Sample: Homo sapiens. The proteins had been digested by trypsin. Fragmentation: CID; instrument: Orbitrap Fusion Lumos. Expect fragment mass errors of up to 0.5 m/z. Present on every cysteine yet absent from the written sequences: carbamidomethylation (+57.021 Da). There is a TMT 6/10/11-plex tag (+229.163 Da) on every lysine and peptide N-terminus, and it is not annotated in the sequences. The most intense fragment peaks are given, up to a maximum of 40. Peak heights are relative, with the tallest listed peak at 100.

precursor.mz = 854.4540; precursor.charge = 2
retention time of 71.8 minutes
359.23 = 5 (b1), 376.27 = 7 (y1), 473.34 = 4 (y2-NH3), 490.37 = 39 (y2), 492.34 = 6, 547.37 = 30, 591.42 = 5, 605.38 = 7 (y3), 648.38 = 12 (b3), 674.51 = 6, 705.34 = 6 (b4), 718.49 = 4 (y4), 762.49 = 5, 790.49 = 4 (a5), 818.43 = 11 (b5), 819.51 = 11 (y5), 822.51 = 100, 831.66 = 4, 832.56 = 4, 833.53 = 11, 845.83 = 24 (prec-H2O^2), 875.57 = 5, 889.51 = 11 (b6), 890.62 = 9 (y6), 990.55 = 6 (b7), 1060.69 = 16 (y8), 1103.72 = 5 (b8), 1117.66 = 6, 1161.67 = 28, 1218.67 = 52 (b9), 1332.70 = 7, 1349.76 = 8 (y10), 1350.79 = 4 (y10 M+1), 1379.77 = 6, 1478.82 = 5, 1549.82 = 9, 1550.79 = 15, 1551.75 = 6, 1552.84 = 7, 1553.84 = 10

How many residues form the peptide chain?
Length: 11 residues.

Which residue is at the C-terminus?
K, lysine.

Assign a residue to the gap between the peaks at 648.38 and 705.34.
That is a gap of 56.96, so it matches glycine (G) (residue mass 57.02).

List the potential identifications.
ECEGLATLDNK, 0.99

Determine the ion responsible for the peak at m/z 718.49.
That's y4 at m/z 718.49, in other words the last 4 residues (LDNK), charge 1+.

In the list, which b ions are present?
b1, b3, b4, b5, b6, b7, b8 and b9.

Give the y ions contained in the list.
y1, y2, y3, y4, y5, y6, y8 and y10.

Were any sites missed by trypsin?
Zero.